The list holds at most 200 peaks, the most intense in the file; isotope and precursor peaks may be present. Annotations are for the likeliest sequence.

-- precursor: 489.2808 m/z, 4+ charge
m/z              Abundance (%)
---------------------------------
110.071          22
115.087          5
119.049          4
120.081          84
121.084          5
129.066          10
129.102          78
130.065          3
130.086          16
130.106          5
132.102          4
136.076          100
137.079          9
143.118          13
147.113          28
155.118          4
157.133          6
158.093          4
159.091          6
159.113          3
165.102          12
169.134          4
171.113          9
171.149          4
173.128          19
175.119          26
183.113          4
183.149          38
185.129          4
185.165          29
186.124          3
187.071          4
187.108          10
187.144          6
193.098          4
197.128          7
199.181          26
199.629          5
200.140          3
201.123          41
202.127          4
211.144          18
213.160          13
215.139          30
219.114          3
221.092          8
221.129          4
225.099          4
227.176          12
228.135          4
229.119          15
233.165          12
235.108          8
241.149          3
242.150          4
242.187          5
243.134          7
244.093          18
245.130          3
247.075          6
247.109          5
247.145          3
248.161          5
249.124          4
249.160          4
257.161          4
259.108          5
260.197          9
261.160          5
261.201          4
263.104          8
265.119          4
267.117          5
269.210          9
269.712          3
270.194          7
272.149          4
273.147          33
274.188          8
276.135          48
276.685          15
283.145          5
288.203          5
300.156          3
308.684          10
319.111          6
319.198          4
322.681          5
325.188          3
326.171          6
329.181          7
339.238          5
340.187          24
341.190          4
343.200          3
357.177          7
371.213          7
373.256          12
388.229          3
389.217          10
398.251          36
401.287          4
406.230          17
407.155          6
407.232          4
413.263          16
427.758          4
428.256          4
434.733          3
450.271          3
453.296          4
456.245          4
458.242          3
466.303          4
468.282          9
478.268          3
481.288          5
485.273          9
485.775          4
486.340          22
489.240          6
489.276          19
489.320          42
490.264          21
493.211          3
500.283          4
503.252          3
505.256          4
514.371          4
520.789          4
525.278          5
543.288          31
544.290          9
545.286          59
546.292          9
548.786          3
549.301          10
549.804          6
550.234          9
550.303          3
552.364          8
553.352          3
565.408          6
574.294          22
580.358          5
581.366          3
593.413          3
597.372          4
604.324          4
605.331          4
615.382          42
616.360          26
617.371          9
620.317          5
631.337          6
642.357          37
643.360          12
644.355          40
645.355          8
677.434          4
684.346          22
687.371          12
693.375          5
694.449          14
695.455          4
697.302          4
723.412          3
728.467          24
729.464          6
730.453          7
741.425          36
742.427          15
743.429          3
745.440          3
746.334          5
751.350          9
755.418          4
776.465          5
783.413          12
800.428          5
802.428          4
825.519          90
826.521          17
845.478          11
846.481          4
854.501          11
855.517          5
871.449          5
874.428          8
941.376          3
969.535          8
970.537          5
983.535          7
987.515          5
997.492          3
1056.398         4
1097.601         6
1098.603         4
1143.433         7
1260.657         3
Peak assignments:
- y1 +K, 147.113
- y2 +T, 248.161
- y3 +A, 319.198
- y4 +S, 406.230
- y5 +H, 543.288
- y5 2+, 272.149
- y6 +V, 642.357
- y7 +V, 741.425
- y7 2+, 371.213
- y8 +I, 854.501
- y8 2+, 427.758
- y9 +D, 969.535
- y9 2+, 485.273
- y10 2+ +A, 520.789
- y11 +G, 1097.601
- y11 2+, 549.301
- y12 +Y, 1260.657
- y15 2+ +PIE, 800.428
- b2 +LL, 227.176
- b5 +KPI, 565.408
- b6 +E, 694.449
- y1-H2O, 129.102
- y1-NH3, 130.086
- y5-H2O, 525.278
- y7-H2O, 723.412
- b3-H2O 2+, 169.134
- a2, 199.181
- internal-GAD, 244.093
- internal-ADI, 300.156
- internal-LKP, 339.238
- internal-PIE, 340.187
- internal-GADI, 357.177
- internal-YGAD, 407.155
- internal-KPIE, 468.282
- internal-PIEY, 503.252
- H immonium, 110.071
- Y immonium, 136.076
- y1-H2O iso1, 130.106
- Y immonium iso1, 137.079
- internal-PIE iso1, 341.190
- y4 iso1, 407.232
- y8 2+ iso1, 428.256
- y9 2+ iso1, 485.775
- y5 iso1, 544.290
- y11 2+ iso1, 549.804
- y11 2+ iso2, 550.303
- y6 iso1, 643.360
- b6 iso1, 695.455
- y7 iso1, 742.427
- y7 iso2, 743.429
- y9 iso1, 970.537
- y11 iso1, 1098.603
Shortlist:
1. LLKPIEYGADIVVHSATK, probability 0.99
PTMs: none | Chemical formula: C90H148N22O26 | Calculated monoisotopic mass: 1953.0935 Da | Mass error: +0.3 ppm | Matched intensity: 30% | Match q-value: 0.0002 | Protein match: Aminotransferase class I/II-fold pyridoxal phosphate-dependent enzyme (GQ588_12565, A0A857DL09) | Observed mass: 1953.094 Da | Peptide ends: one end was not made by the enzyme | Residues whose order the peaks leave open: P4-I5

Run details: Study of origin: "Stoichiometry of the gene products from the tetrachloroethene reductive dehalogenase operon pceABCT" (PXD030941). The sample material stems from Dehalobacter restrictus. The digest was prepared with trypsin. Spectra were recorded on Orbitrap Exploris 480 using HCD fragmentation.